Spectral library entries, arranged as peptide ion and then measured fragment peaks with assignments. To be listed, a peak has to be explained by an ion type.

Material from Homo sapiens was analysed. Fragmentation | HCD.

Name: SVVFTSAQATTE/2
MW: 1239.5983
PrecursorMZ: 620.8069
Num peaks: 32
120.082 11 F immonium
130.051 11 y1-H2O
148.061 52 y1
159.114 82 a2
175.108 3 internal TT-CO
187.109 99 b2
200.104 11 internal AQ
203.104 15 internal TT
219.150 15 internal VF-CO
231.098 16 y2-H2O
247.146 13 internal VF
249.109 100 y2
286.177 58 b3
287.136 8 internal SAQ
330.181 3 internal VFT-H2O
332.147 4 y3-H2O
348.191 3 internal VFT
350.157 11 y3
358.174 10 internal SAQA
388.183 6 internal TSAQ
403.189 6 y4-H2O
405.250 4 a4
415.235 3 b4-H2O
421.194 7 y4
433.245 8 b4
516.283 9 b5-H2O
534.293 4 b5
549.255 9 y5
603.320 4 b6-H2O
674.352 6 b7-H2O
873.446 6 b9-H2O
891.449 4 b9
Estimated probability: 0.99

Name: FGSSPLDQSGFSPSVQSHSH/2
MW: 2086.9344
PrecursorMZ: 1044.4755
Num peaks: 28
120.080 9 F immonium
156.077 11 y1
225.098 12 y2-H2O
243.107 8 y2
326.170 33 internal PLD
380.166 13 y3
454.232 17 internal PLDQ
467.200 39 y4
577.249 14 y5-H2O
595.256 33 y5
694.327 10 y6
704.325 27 b7
832.381 14 b8
846.392 15 y16-H2O++
846.893 17 y16-NH3++
855.400 77 y16++
860.405 9 y8-H2O
878.414 100 y8
919.405 10 b9
959.408 10 b10-NH3
965.443 79 y9
1035.459 27 parent-H2O++
1105.492 11 b11-H2O
1169.542 39 y11
1256.566 64 y12
1367.583 17 y13-NH3
1499.665 13 y14
1500.663 14 y14 M+1
Estimated probability: 0.99

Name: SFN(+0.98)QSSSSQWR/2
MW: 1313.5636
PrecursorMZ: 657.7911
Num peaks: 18
120.081 18 F immonium
175.119 17 y1
207.113 100 a2
216.097 5 internal QS
235.107 36 b2
244.092 23 internal N(+0.98)Q
350.133 19 b3
361.197 19 y2
367.160 6 y6-NH3++
474.212 5 y8-H2O++
576.286 23 y4
663.318 29 y5
750.354 49 y6
837.383 93 y7
948.418 6 y8-NH3
965.438 25 y8
1063.459 8 y9-NH3
1080.472 72 y9
Estimated probability: 0.99

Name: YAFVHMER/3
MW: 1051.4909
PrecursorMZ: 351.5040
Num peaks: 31
110.071 16 H immonium
120.081 29 F immonium
136.076 100 Y immonium
158.092 1 y1-NH3
175.119 16 y1
191.118 25 internal AF-CO
207.112 16 a2
209.139 2 internal VH-CO
217.097 2 b2-H2O
219.113 17 internal AF
219.148 11 internal FV-CO
235.107 3 b2
237.134 6 internal VH
247.143 1 internal FV
261.089 2 internal ME
269.104 5 internal HM
286.634 58 y4++
304.161 7 y2
336.168 19 y5++
368.174 1 internal VHM
384.203 3 internal FVH
409.702 9 y6++
418.174 2 y3-NH3
435.201 39 y3
445.221 10 y7++
455.238 2 internal AFVH
555.234 4 y4-NH3
572.260 62 y4
654.299 1 y5-NH3
671.328 30 y5
818.398 2 y6
Estimated probability: 0.99

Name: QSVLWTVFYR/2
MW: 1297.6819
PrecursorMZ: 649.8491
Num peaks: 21
120.081 4 F immonium
136.076 6 Y immonium
159.092 17 W immonium
175.120 13 y1
188.103 4 a2
198.088 14 b2-H2O
216.099 21 b2
297.157 37 b3-H2O
315.168 27 b3
338.184 4 y2
410.241 7 b4-H2O
411.223 19 b4-NH3
485.254 23 y3
584.321 20 y4
640.845 71 parent-H2O++
685.371 84 y5
854.425 3 y6-NH3
871.451 100 y6
984.537 66 y7
1083.607 27 y8
1170.639 12 y9
Estimated probability: 0.99